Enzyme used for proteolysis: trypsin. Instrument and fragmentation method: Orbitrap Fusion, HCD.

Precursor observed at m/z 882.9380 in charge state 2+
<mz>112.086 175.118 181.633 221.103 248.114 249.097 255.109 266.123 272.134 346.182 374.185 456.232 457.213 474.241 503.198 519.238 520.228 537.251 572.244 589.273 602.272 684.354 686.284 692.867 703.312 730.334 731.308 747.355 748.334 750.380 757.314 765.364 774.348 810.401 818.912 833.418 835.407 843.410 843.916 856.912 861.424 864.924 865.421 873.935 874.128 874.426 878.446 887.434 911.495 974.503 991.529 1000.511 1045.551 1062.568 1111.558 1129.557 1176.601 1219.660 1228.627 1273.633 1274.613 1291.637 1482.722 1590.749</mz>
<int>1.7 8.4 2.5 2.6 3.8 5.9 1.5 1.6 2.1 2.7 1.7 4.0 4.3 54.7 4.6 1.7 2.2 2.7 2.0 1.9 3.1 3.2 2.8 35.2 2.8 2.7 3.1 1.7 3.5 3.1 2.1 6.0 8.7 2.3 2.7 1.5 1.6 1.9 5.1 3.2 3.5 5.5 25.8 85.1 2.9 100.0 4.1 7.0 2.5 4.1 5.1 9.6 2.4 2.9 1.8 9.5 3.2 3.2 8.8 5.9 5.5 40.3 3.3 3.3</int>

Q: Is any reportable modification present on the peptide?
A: No modifications to list.

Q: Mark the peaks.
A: 175.12 y1 +R; 346.18 y3 +GN; 474.24 y4 +Q; 589.27 y5 +D; 703.31 y6 +N; 774.35 y7 +A; 887.43 y8 +I; 1000.51 y9 +I; 1129.56 y10 +E; 1228.63 y11 +V; 692.87 y12++ +R; 750.38 y13++ +D; 818.91 y14++ +H; 266.12 b2 +QH; 537.25 b4 +DR; 765.36 b6 +VE; 878.45 b7 +I; 991.53 b8 +I; 1062.57 b9 +A; 1176.60 b10 +N; 1291.64 b11 +D; 1590.75 b14 +QGN; 272.13 y2-NH3; 456.23 y4-H2O; 457.21 y4-NH3; 572.24 y5-NH3; 686.28 y6-NH3; 757.31 y7-NH3; 1111.56 y10-H2O; 684.35 y12-NH3++; 1482.72 y13-NH3; 810.40 y14-NH3++; 248.11 b2-H2O; 249.10 b2-NH3; 519.24 b4-H2O; 520.23 b4-NH3; 747.36 b6-H2O; 748.33 b6-NH3; 861.42 b7-NH3; 974.50 b8-NH3; 1045.55 b9-NH3; 1273.63 b11-H2O; 1274.61 b11-NH3; 873.94 parent-H2O++; 874.43 parent-NH3++; 112.09 immonium R-NH3

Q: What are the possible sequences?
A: QHDRVEIIANDQGNR
ID confidence: high